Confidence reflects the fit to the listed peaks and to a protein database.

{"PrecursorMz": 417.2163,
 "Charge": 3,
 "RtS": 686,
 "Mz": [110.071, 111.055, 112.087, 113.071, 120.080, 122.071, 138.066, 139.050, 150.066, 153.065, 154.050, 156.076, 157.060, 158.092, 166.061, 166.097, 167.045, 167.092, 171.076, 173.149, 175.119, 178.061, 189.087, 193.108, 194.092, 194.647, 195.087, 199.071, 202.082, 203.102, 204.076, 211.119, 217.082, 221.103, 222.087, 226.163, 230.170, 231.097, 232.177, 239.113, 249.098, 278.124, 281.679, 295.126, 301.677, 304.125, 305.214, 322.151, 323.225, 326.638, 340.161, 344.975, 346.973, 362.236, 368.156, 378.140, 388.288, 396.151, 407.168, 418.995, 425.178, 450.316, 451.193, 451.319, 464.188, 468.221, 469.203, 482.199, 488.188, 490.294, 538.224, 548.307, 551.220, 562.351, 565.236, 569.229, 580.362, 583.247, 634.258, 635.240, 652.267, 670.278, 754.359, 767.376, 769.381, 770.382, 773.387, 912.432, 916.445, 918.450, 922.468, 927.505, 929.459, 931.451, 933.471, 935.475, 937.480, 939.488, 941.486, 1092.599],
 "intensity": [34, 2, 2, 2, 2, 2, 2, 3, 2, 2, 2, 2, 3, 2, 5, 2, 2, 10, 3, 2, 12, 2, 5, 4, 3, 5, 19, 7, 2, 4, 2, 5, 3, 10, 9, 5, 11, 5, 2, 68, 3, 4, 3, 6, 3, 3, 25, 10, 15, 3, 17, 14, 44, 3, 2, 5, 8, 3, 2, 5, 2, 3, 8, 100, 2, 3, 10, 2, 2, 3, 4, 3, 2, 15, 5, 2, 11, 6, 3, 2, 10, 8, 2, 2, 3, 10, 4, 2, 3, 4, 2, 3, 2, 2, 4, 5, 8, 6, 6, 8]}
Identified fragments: [(451.319, "y1+"), (226.163, "y1++"), (580.362, "y2+"), (239.113, "b2+"), (340.161, "b3+"), (469.203, "b4+"), (583.247, "b5+"), (670.278, "b6+"), (562.351, "y2-H2O+"), (281.679, "y2-H2O++"), (221.103, "b2-H2O+"), (111.055, "b2-H2O++"), (322.151, "b3-H2O+"), (451.193, "b4-H2O+"), (565.236, "b5-H2O+"), (652.267, "b6-H2O+"), (326.638, "b6-H2O++"), (211.119, "a2+"), (189.087, "internal SE-CO"), (199.071, "internal SE-H2O"), (202.082, "internal NS"), (203.102, "internal TE-CO"), (217.082, "internal SE"), (231.097, "internal TE"), (368.156, "internal HTE"), (482.199, "internal HTEN"), (110.071, "imm H"), (305.214, "intact tag")]
Proposed sequence: THTENSEK[TMTpro]
Conf.: 0.99
Runners-up: none found
PTMs: a TMTpro tag on K8
Formula: C45[13C]7H85N13[15N]2O20
Theoretical neutral mass: 1248.6271 Da
Matched intensity: 53%
Cleavages seen: 6 of 7
Protein: Golgi resident protein GCP60 (Acbd3, Q8BMP6)
Residues: 337-344
Protein's organism: Mus musculus
Measured neutral mass: 1248.627 Da
Residues the ladder does not order: T1-H2

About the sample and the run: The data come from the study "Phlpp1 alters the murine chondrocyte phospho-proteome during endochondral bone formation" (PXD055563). The sample was sourced from Mus musculus. Experimental condition: material: chondrocytes; extract: total protein (unenriched); fraction: 09. The protein sample was treated with trypsin for digestion. MS/MS acquired on Orbitrap Fusion Lumos.